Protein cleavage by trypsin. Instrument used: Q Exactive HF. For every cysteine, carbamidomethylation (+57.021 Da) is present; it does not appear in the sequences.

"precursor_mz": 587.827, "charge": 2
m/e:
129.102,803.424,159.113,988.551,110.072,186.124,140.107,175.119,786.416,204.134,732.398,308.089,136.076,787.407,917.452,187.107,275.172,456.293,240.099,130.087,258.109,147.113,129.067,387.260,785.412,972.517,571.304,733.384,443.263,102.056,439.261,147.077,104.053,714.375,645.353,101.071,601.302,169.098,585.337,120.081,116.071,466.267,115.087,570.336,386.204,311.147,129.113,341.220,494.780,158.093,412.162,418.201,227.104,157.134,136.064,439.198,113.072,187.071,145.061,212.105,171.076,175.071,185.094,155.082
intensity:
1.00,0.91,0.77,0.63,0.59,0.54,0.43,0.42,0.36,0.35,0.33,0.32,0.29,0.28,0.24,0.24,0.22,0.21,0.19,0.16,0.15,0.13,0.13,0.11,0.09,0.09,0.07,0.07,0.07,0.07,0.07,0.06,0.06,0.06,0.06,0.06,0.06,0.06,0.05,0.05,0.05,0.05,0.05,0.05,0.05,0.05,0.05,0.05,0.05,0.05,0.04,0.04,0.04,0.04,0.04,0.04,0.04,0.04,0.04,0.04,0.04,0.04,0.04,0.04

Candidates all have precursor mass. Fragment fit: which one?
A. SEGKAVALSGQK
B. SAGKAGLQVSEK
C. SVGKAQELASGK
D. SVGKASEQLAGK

SVGKASEQLAGK (D). The b and y ions that match come to 2 for A, 2 for B, 9 for C and 12 for D.

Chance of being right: 99%
Peak annotations: 101.071 [imm(Q)], 102.056 [imm(E)], 129.067 [internal AG], 129.102 [y(1)-18], 130.087 [y(1)-17], 147.113 [y(1)], 159.113 [a(2)], 169.098 [b(2)-18], 186.124 [y(2)-18], 187.107 [b(2)], 204.134 [y(2)], 240.099 [internal EQ-18], 258.109 [internal EQ], 275.172 [y(3)], 443.263 [b(5)], 466.267 [y(9)^2], 494.780 [y(10)^2], 645.353 [y(6)], 714.375 [y(7)-18], 732.398 [y(7)], 785.412 [y(8)-18], 787.407 [b(8)], 803.424 [y(8)], 988.551 [y(10)]